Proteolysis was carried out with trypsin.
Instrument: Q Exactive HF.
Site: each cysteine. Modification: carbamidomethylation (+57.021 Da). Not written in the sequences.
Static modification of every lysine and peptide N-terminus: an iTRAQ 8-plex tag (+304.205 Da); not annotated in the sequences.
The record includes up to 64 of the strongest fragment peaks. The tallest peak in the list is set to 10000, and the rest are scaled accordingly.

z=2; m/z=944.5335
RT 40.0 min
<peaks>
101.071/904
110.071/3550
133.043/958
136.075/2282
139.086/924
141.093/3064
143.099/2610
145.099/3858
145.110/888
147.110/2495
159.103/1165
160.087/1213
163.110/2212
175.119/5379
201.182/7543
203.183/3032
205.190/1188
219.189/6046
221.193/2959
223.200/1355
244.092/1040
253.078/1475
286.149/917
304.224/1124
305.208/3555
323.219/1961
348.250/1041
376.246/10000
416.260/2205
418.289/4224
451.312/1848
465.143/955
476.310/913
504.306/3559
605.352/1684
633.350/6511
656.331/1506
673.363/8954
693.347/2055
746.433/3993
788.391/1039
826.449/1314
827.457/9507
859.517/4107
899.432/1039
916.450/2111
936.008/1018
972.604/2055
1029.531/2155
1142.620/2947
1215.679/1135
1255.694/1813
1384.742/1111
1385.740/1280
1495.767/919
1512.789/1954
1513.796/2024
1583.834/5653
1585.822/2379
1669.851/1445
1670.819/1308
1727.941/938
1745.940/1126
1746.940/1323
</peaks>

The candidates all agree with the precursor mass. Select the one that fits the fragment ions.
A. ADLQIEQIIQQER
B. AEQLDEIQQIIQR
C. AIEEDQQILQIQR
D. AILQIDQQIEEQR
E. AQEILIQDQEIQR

The peptide is AQEILIQDQEIQR (E). Ion matches (b and y): 5 for A, 8 for B, 4 for C, 3 for D and 17 for E.

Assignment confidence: highly likely
Explained peaks:
mz,ion
376.246,b1
673.363,y5
633.350,b3
175.119,y1
859.517,b5
746.433,b4
504.306,b2
1142.620,y9
416.260,y3
1029.531,y8
916.450,y7
972.604,b6
1513.796,y12 isotope
1512.789,y12
1255.694,y10
605.352,a3
656.331,y5-NH3
1385.740,y11 isotope
1215.679,b8
1384.742,y11
348.250,a1
244.092,internal-QD
788.391,y6
899.432,y7-NH3
936.008,parent-NH3 2+
1495.767,y12-NH3
286.149,y2-NH3
476.310,a2
101.071,Imm-Q